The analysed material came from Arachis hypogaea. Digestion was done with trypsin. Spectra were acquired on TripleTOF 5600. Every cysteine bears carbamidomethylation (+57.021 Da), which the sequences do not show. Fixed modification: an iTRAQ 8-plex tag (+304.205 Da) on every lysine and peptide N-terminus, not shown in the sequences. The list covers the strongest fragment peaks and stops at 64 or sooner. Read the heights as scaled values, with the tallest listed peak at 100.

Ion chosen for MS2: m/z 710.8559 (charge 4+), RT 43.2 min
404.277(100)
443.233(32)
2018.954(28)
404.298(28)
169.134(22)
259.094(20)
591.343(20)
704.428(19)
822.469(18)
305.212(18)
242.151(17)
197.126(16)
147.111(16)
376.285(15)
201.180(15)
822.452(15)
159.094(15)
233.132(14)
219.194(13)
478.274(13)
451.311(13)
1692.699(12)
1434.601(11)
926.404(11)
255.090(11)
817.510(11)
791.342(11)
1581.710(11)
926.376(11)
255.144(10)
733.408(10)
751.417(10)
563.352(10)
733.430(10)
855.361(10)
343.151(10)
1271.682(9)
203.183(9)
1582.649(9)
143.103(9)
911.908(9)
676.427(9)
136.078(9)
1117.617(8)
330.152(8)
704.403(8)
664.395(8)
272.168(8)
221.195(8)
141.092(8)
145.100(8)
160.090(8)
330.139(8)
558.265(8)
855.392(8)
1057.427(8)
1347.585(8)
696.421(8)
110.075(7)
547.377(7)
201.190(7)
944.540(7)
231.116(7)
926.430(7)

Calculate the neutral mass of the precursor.
Neutral mass: 2839.394 Da; formula: (m/z − 1.00728) × 4.

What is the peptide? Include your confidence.
1. VPYSAPVIQFSSWMGGDRDGNPR	99%

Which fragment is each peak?
136.078,imm(Y)
159.094,imm(W)
169.134,PV-CO internal
197.126,PV internal
255.144,y2-NH3
272.168,y2
305.212,whole tag
376.285,a1
404.277,b1
443.233,y4
558.265,y5
664.395,b3
733.408,b4-H2O
751.417,b4
791.342,y14²⁺
822.469,b5
855.361,y15²⁺
911.908,y16²⁺
926.404,y9-NH3
1057.427,y10-NH3
1347.585,y12
1434.601,y13
1581.710,y14
1692.699,y15-NH3
2018.954,y18

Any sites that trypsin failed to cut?
Yes, 1: after R18.